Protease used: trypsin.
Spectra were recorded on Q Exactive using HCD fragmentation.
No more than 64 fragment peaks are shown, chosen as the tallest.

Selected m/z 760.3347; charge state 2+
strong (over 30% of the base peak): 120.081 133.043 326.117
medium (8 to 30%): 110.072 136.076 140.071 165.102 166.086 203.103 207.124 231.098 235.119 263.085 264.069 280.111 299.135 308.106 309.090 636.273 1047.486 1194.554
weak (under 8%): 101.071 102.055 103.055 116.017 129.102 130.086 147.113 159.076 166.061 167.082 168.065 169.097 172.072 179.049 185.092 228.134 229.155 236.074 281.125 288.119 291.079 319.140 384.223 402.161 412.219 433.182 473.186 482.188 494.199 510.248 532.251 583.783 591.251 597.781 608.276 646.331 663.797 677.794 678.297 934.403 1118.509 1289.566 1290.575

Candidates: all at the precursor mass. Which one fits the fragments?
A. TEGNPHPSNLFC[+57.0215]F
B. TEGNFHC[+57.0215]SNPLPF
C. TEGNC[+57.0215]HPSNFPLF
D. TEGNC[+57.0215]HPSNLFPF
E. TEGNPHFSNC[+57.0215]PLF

TEGNPHPSNLFC[+57.0215]F, option A. For the b and y ions, the match counts are 14 for A, 7 for B, 7 for C, 7 for D and 8 for E.

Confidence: near certain, 99%
Fragment matches: imm(E) 102.055; imm(H) 110.072; imm(F) 120.081; imm(C(cam)) 133.043; y1 166.086; int(PS-H2O) 167.082; int(GN) 172.072; int(PS) 185.092; a2 203.103; int(PH-CO) 207.124; int(NL) 228.134; b2 231.098; int(PH) 235.119; int(PSN-H2O) 281.125; b3 288.119; int(PSN) 299.135; y2-H2O 308.106; y2 326.117; b4 402.161; int(PSNL) 412.219; y3 473.186; b5-NH3 482.188; b11^2+ 597.781; a6 608.276; b6 636.273; int(PHPSNL) 646.331; b12^2+ 677.794; b12^2+ isotope 678.297; b9 934.403; b10 1047.486; y9 1118.509; b11 1194.554; y11 1289.566; y11 isotope 1290.575